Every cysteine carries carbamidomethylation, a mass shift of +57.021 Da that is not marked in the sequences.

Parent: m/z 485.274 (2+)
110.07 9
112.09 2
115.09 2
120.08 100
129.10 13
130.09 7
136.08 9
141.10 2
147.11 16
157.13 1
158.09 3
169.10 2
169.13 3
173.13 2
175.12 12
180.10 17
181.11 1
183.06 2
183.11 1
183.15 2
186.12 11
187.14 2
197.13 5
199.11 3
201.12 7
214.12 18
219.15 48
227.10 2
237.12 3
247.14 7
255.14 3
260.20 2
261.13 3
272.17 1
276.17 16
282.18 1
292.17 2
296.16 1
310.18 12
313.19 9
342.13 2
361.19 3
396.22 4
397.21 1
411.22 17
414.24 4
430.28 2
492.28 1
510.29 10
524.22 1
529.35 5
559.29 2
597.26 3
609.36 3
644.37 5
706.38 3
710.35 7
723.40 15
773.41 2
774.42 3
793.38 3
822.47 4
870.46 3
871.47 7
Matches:
- FVNVVTYK (confidence 99%)
Chemical formula: C47H72N10O12
Calculated monoisotopic mass: 968.5331 Da
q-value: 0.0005
Measured neutral mass: 968.533 Da
Peak annotations: immonium F (120.08) | y1-18 (129.10) | y1-17 (130.09) | immonium Y (136.08) | y1 (147.11) | int. VT-28 (173.13) | int. VT-18 (183.11) | int. VN-28 (186.12) | int. VT (201.12) | int. VN (214.12) | a2 (219.15) | b2 (247.14) | y2-18 (292.17) | y2 (310.18) | int. VNV (313.19) | b3 (361.19) | y3 (411.22) | int. NVVT (414.24) | y4-18 (492.28) | y4 (510.29) | y5 (609.36) | y6-17 (706.38) | y6 (723.40) | y7 (822.47)

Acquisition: Organisms in this study: Spodoptera frugiperda and Trichoplusia ni. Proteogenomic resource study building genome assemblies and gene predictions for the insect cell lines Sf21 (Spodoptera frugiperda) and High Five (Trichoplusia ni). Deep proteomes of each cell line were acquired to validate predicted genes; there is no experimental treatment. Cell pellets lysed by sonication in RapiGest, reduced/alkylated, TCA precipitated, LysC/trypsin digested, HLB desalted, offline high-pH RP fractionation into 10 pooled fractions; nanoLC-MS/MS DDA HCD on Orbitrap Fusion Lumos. The sample: strain: Sf21; material: cells; extract: tryptic peptides, high pH reversed-phase prefractionated; method: MaxQuant Andromeda peak list, HCD FTMS. Digested with trypsin. Charge deconvolution was applied to those fragments whose charge was readable.